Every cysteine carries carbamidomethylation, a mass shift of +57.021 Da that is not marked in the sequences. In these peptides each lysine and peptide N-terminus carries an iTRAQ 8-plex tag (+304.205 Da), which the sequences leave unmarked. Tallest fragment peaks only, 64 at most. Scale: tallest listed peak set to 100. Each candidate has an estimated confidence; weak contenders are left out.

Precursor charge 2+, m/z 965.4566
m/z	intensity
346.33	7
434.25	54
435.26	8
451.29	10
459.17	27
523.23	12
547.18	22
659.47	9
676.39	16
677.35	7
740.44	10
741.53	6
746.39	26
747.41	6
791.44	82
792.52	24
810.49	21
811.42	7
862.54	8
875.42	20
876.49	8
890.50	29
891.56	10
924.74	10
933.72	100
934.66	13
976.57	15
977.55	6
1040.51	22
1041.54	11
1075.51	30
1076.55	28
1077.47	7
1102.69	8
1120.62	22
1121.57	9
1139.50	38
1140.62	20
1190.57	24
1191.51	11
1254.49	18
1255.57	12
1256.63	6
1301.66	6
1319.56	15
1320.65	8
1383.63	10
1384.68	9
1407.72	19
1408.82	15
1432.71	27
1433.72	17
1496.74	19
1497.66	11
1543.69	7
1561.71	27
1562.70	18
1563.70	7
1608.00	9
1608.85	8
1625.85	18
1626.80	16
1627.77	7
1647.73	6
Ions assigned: 523.23 (y4), 810.49 (y7), 1040.51 (y9), 1139.50 (y10), 1254.49 (y11), 1383.63 (y12), 1496.74 (y13), 434.25 (b1), 676.39 (b3), 791.44 (b4), 890.50 (b5), 1120.62 (b7), 1407.72 (b10), 862.54 (a5), 435.26 (b1+i), 677.35 (b3+i), 792.52 (b4+i), 811.42 (y7+i), 891.56 (b5+i), 1041.54 (y9+i), 1140.62 (y10+i), 1255.57 (y11+i), 1384.68 (y12+i), 1408.82 (b10+i), 1497.66 (y13+i)
Best candidate: ELEDVTESAESM[Oxidation]NR (0.99)
Modifications: oxidation on M12; Error: +2.4 ppm; Share of listed intensity explained: 45%; Cleavages seen: 7 of 13; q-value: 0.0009; Precursor neutral mass: 1928.899 Da

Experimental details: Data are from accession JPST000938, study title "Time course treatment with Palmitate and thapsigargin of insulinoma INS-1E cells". Species of origin: Rattus rattus. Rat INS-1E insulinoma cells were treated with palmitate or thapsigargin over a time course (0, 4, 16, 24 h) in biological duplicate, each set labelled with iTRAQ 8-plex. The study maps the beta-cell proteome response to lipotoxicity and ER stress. Conditions of this sample: material: INS-1E insulinoma cells; strain: INS-1E. Digestion protease: trypsin. The spectra come from LTQ Orbitrap Velos, and fragmentation was by CID. Expect fragment mass errors of up to 0.5 m/z.